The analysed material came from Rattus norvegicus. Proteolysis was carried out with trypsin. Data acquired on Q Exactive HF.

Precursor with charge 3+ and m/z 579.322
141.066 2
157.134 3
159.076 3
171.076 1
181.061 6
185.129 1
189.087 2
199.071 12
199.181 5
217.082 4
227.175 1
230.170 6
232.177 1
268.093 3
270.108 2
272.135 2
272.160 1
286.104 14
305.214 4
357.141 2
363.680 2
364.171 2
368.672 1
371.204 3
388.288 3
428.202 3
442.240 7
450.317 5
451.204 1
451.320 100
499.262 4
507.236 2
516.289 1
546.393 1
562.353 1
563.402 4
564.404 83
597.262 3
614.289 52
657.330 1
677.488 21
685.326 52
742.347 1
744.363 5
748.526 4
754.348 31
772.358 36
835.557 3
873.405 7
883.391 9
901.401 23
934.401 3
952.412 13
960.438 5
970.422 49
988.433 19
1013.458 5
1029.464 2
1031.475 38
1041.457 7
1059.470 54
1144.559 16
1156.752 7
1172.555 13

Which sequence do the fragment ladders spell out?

The precursor's neutral mass is 1734.944 Da, given m/z 579.322 and charge 3+.

From a start of water plus a proton (19.018), the y ions read from the C-terminal end:
y1 451.320: +432.302 = K(+304.21)
y2 564.404: +113.084 = L/I
y3 677.488: +113.084 = L/I
y4 748.526: +71.038 = A
y5 835.557: +87.031 = S
From the last y ion up to MH+: 900.39 = a gap (residues unknown)

From a start of one proton (1.007), the b ions read from the N-terminal end:
b2 272.135: +271.128 = possibly D + R
b3 371.204: +99.069 = V
b4 442.240: +71.036 = A
b5 499.262: +57.022 = G
b6 614.289: +115.027 = D
b7 685.326: +71.037 = A
b8 772.358: +87.032 = S
b9 901.401: +129.043 = E
b10 988.433: +87.032 = S
b11 1059.470: +71.037 = A
b12 1172.555: +113.085 = L/I
Final b -> MH+ less water: 545.39 = possibly K(+304.21) + L/I

Result: [271.128]VAGDASESALLK[TMTpro], incomplete where a mass is shown. Mass does not tell L from I, so L stands for either.

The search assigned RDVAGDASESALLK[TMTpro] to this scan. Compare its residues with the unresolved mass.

271.128: RD, 271.128 by calculation
Whole peptide: calculated 1734.944 Da, measured 1734.944.

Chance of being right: 0.99
Peaks accounted for:
  451.32 y1
  564.40 y2
  677.49 y3
  748.53 y4
  835.56 y5
  272.14 b2
  371.20 b3
  442.24 b4
  499.26 b5
  614.29 b6
  685.33 b7
  772.36 b8
  901.40 b9
  451.20 b9++
  988.43 b10
  1059.47 b11
  1172.56 b12
  546.39 y2-H2O
  597.26 b6-NH3
  754.35 b8-H2O
  883.39 b9-H2O
  970.42 b10-H2O
  1041.46 b11-H2O
  657.33 a7
  744.36 a8
  873.41 a9
  960.44 a10
  1031.48 a11
  1144.56 a12
  141.07 internal AS-H2O
  157.13 internal AL-CO
  159.08 internal AS
  185.13 internal AL
  189.09 internal SE-CO
  199.07 internal SE-H2O
  199.18 internal LL-CO
  217.08 internal SE
  227.18 internal LL
  272.16 internal SAL
  305.21 tag ion